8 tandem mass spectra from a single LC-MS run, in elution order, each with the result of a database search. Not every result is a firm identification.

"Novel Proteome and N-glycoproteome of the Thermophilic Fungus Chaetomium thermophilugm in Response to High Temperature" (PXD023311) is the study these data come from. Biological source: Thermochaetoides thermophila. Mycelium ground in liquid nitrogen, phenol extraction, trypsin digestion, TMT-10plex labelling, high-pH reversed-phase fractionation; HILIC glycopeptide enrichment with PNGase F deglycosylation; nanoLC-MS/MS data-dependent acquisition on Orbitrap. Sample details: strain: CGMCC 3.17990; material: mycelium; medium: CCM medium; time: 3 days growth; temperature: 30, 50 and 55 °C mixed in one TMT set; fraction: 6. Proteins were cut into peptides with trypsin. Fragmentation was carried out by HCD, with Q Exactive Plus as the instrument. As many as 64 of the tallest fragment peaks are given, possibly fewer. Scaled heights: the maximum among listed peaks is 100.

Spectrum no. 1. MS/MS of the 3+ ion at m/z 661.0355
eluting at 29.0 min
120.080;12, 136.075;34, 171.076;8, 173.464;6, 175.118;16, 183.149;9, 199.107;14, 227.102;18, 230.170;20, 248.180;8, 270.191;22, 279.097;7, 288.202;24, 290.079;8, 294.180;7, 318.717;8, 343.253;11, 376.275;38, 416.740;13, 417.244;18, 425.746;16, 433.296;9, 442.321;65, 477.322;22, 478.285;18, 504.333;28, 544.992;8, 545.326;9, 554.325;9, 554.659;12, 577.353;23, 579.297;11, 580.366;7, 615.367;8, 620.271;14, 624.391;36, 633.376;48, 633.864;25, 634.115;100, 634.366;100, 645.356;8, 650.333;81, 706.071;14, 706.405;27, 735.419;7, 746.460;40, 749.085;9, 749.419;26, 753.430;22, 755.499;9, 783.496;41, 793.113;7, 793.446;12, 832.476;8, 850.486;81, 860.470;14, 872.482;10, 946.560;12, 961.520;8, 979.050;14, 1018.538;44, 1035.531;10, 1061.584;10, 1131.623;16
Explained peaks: 376.275 [y(1)]; 477.322 [y(2)]; 624.391 [y(3)]; 753.430 [y(4)]; 850.486 [y(5)]; 425.746 [y(5)++]; 579.297 [b(2)]; 650.333 [b(3)]; 860.470 [b(5)]; 961.520 [b(6)]; 1018.538 [b(7)]; 1131.623 [b(8)]; 735.419 [y(4)-H2O]; 832.476 [y(5)-H2O]; 416.740 [y(5)-H2O++]; 120.080 [imm. F]; 136.075 [imm. Y]; 230.170 [cleaved tag]
Best match: [TMT6plex]-E[Carbamidomethyl]YAPITGLPEFTK[TMT6plex]
Confidence: leaning, 75%
Neutral mass: 1980.085 Da

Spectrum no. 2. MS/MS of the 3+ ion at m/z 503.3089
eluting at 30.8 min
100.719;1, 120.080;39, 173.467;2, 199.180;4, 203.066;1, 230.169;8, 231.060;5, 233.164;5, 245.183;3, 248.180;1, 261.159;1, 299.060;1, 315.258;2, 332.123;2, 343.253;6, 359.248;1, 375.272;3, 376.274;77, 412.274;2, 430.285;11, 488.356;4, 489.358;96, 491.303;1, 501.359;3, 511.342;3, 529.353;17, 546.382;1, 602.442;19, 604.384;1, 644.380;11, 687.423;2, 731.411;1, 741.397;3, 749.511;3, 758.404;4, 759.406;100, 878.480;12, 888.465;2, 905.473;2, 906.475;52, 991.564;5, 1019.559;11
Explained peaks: 376.274 [y(1)]; 489.358 [y(2)]; 245.183 [y(2)++]; 602.442 [y(3)]; 749.511 [y(4)]; 343.253 [b(1)]; 430.285 [b(2)]; 529.353 [b(3)]; 644.380 [b(4)]; 759.406 [b(5)]; 906.475 [b(6)]; 1019.559 [b(7)]; 359.248 [y(1)-NH3]; 412.274 [b(2)-H2O]; 511.342 [b(3)-H2O]; 741.397 [b(5)-H2O]; 888.465 [b(6)-H2O]; 315.258 [a(1)]; 501.359 [a(3)]; 731.411 [a(5)]; 878.480 [a(6)]; 991.564 [a(7)]; 203.066 [int N[Deamidated]D-CO]; 231.060 [int N[Deamidated]D]; 233.164 [int FL-CO]; 261.159 [int FL]; 120.080 [imm. F]; 230.169 [cleaved tag]
Best match: [TMT6plex]-LSVN[Deamidated]DFLIK[TMT6plex]
Confidence: confident, 99%
Molecular formula: C65[13C]8H120N12[15N]2O19
Neutral mass: 1506.905 Da
Residues the ladder does not order: none

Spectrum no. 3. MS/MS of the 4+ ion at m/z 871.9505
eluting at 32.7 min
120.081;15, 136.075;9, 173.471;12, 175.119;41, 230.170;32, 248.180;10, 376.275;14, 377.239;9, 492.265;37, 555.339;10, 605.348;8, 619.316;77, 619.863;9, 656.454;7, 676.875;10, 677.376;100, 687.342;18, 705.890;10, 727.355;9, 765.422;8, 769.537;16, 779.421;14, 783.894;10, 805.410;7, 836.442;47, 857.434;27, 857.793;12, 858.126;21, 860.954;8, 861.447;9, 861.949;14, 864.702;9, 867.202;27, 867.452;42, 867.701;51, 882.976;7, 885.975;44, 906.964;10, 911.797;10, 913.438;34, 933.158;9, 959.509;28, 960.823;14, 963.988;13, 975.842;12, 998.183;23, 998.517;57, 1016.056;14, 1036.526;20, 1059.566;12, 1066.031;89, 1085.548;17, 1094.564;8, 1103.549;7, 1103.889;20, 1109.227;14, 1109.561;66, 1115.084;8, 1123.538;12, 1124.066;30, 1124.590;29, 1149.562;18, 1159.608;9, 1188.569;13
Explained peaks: 175.119 [y(1)]; 687.342 [y(7)]; 913.438 [y(9)]; 619.316 [y(12)++]; 727.355 [y(14)++]; 783.894 [y(15)++]; 857.434 [y(16)++]; 906.964 [y(17)++]; 963.988 [y(18)++]; 1066.031 [y(20)++]; 1123.538 [y(21)++]; 998.183 [y(25)+++]; 1036.526 [y(26)+++]; 377.239 [b(1)]; 492.265 [b(2)]; 605.348 [b(3)]; 555.339 [b(5)++]; 619.863 [b(6)++]; 677.376 [b(7)++]; 705.890 [b(8)++]; 779.421 [b(9)++]; 836.442 [b(10)++]; 885.975 [b(11)++]; 959.509 [b(12)++]; 1016.056 [b(13)++]; 1059.566 [b(14)++]; 1159.608 [b(16)++]; 857.793 [b(18)+++]; 933.158 [b(20)+++]; 975.842 [b(22)+++]; 1103.889 [b(26)+++]; 1149.562 [y(11)-NH3]; 1115.084 [b(15)-H2O++]; 867.202 [prec-H2O++++]; 867.452 [prec-NH3++++]; 120.081 [imm. F]; 230.170 [cleaved tag]; 858.126 [b(18)+++ M+1]; 867.701 [prec-NH3++++ M+1]; 998.517 [y(25)+++ M+1]
Best match: [TMT6plex]-FDIFK[TMT6plex]EDGFNVFLSEAPRPEGAPASER with an M+1 precursor
Confidence: confident, 99%
Molecular formula: C153[13C]8H241N37[15N]2O47
Neutral mass: 3483.773 Da (M+1 peak)
Residues the ladder does not order: F4-K5, P17-R18, P19-E20, G21-A22, P23-E26

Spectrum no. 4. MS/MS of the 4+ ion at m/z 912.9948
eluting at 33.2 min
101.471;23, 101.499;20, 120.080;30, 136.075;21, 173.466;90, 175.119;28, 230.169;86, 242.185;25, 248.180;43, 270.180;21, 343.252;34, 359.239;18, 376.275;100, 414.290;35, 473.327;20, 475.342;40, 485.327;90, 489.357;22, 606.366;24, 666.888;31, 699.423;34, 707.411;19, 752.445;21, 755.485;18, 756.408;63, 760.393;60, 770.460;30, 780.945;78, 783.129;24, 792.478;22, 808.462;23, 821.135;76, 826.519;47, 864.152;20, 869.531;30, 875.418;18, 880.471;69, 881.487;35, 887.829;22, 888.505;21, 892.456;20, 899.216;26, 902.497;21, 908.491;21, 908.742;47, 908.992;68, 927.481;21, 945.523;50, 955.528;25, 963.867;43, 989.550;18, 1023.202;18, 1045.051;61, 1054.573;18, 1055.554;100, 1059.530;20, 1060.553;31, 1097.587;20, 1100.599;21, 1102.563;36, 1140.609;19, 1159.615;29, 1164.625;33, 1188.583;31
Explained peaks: 376.275 [y(1)]; 475.342 [y(2)]; 752.445 [y(4)]; 881.487 [y(5)]; 699.423 [b(4)]; 770.460 [b(5)]; 869.531 [b(6)]; 1100.599 [b(16)++]; 1140.609 [b(17)-NH3++]; 908.491 [prec-NH3++++]; 136.075 [imm. Y]; 230.169 [cleaved tag]; 908.742 [prec-NH3++++ M+1]; 908.992 [prec-NH3++++ M+2]
Best match: [TMT6plex]-NIEIAVM[Oxidation]APGK[TMT6plex]PMEMLPVEEIENYVK[TMT6plex] with an M+1 precursor
Confidence: tentative, 40%
Not ruled out: [TMT6plex]-NIEIAVMAPGK[TMT6plex]PM[Oxidation]EMLPVEEIENYVK[TMT6plex] with an M+1 precursor (doubtful, 25%); [TMT6plex]-NIEIAVMAPGK[TMT6plex]PMEM[Oxidation]LPVEEIENYVK[TMT6plex] with an M+1 precursor (doubtful, 20%)
Localization is not certain.
Neutral mass: 3647.950 Da (M+1 peak)

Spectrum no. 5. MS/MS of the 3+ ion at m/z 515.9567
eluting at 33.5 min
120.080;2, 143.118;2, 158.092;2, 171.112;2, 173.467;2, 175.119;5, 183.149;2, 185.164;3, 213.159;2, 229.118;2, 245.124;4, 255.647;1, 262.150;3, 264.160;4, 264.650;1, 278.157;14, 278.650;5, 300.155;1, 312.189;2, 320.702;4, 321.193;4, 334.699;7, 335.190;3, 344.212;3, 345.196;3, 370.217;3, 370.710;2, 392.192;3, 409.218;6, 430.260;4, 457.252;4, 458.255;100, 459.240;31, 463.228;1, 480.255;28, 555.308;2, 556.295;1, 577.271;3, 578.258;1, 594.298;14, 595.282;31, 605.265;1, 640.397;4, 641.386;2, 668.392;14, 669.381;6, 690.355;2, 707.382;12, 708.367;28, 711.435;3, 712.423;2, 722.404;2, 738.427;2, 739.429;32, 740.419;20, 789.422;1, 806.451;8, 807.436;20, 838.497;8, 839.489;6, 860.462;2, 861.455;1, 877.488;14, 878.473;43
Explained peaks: 175.119 [y(1)]; 262.150 [y(2)]; 409.218 [y(3)]; 480.255 [y(4)]; 595.282 [y(5)]; 708.367 [y(6)]; 807.436 [y(7)]; 878.473 [y(8)]; 344.212 [b(1)]; 458.255 [b(2)]; 555.308 [b(3)]; 668.392 [b(4)]; 739.429 [b(5)]; 838.497 [b(6)]; 158.092 [y(1)-NH3]; 245.124 [y(2)-NH3]; 392.192 [y(3)-NH3]; 463.228 [y(4)-NH3]; 577.271 [y(5)-H2O]; 578.258 [y(5)-NH3]; 690.355 [y(6)-H2O]; 789.422 [y(7)-H2O]; 860.462 [y(8)-H2O]; 722.404 [b(5)-NH3]; 430.260 [a(2)]; 640.397 [a(4)]; 711.435 [a(5)]; 143.118 [int AV-CO]; 171.112 [int AV]; 185.164 [int VL-CO]; 213.159 [int VL]; 229.118 [int LN[Deamidated]]; 300.155 [int LN[Deamidated]A]; 120.080 [imm. F]
Best match: [TMT6plex]-NNPLAVLN[Deamidated]AFSR
Confidence: fairly confident, 95%
Molecular formula: C66[13C]4H113N18[15N]O20
Neutral mass: 1544.848 Da
Residues the ladder does not order: none

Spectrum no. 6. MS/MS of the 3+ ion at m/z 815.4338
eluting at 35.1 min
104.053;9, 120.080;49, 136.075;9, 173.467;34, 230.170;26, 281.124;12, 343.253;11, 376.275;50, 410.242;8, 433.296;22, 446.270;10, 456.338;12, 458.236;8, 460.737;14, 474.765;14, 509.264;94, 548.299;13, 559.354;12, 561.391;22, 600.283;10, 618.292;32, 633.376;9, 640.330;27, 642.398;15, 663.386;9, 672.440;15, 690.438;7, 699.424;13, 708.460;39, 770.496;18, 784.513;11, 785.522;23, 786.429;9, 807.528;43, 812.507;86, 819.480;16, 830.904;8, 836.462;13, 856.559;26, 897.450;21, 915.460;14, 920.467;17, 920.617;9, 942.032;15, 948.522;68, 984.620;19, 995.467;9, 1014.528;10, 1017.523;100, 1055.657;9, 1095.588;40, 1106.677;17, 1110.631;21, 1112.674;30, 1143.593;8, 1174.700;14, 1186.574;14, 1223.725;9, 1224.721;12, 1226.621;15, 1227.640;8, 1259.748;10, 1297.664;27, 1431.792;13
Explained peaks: 376.275 [y(1)]; 433.296 [y(2)]; 663.386 [y(4)]; 920.467 [y(6)]; 460.737 [y(6)++]; 1017.523 [y(7)]; 509.264 [y(7)++]; 690.438 [b(4)]; 819.480 [b(5)]; 948.522 [b(6)]; 1095.588 [b(7)]; 104.053 [imm. M]; 120.080 [imm. F]; 230.170 [cleaved tag]
Best match: [TMT6plex]-VLTFEEFM[Oxidation]AIPPC[Carbamidomethyl]TEGK[TMT6plex] with an M+1 precursor
Confidence: fairly confident, 90%
Molecular formula: C105[13C]8H177N21[15N]2O32S2
Neutral mass: 2443.280 Da (M+1 peak)
Residues the ladder does not order: V1-F4, M8-I10, P12-C13, T14-E15

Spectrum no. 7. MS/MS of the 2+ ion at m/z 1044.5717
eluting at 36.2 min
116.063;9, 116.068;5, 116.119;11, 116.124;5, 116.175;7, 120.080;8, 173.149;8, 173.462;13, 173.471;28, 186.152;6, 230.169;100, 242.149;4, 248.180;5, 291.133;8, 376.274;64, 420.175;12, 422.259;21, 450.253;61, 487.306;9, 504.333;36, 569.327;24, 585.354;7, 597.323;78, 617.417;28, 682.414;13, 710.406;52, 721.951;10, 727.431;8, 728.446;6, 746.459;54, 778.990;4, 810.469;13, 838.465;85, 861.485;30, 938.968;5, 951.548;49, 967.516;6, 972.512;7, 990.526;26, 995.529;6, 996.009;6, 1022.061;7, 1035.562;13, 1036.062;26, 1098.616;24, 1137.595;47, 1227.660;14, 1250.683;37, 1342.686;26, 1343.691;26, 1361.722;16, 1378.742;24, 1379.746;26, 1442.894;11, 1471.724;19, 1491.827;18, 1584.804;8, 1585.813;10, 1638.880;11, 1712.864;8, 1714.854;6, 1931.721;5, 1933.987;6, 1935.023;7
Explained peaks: no ion series assigned
Best match: unknown
Neutral mass: 2087.129 Da

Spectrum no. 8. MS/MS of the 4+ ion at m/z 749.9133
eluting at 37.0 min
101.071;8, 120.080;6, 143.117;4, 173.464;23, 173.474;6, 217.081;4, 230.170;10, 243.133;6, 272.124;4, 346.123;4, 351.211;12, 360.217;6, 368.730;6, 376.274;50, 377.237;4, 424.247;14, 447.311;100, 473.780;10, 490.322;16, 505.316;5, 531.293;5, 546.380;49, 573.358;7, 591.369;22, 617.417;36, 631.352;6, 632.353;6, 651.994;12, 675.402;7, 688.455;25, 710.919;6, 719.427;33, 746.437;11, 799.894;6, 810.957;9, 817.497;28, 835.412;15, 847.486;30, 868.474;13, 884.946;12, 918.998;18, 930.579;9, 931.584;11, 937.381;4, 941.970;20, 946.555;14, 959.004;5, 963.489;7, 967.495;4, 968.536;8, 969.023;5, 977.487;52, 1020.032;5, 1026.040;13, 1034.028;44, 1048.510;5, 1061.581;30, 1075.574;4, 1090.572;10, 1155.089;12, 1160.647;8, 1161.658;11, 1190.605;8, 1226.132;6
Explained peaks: no ion series assigned
Best match: no confident match
Neutral mass: 2995.624 Da